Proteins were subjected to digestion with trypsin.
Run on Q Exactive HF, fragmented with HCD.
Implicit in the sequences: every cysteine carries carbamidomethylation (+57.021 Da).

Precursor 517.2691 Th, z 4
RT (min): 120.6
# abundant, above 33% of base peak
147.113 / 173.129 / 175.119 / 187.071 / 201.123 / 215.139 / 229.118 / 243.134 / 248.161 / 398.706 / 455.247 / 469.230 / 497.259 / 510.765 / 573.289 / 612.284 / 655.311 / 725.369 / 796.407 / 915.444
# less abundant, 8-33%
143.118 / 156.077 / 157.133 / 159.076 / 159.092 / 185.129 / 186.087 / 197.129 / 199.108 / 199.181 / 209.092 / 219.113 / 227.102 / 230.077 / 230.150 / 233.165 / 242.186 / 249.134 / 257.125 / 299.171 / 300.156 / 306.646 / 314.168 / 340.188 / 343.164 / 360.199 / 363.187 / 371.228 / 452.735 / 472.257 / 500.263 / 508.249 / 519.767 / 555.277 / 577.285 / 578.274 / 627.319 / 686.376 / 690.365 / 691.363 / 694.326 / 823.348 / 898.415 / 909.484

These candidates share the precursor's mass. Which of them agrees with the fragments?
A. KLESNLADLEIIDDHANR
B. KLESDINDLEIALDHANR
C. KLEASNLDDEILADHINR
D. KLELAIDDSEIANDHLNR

(B)
Compare the matched b and y ions: 8 for A, 18 for B, 5 for C and 3 for D.

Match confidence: 99%
Labelled peaks:
  175.119 y1+
  360.199 y3+
  497.259 y4+
  249.134 y4++
  612.284 y5+
  306.646 y5++
  725.369 y6+
  363.187 y6++
  796.407 y7+
  398.706 y7++
  909.484 y8+
  455.247 y8++
  519.767 y9++
  242.186 b2+
  371.228 b3+
  573.289 b5+
  686.376 b6+
  915.444 b8+
  510.765 y9-H2O++
  555.277 b5-H2O+
  898.415 b8-NH3+
  627.319 b11-NH3++
  300.156 ALD internal
  314.168 EIA internal
  343.164 DIN internal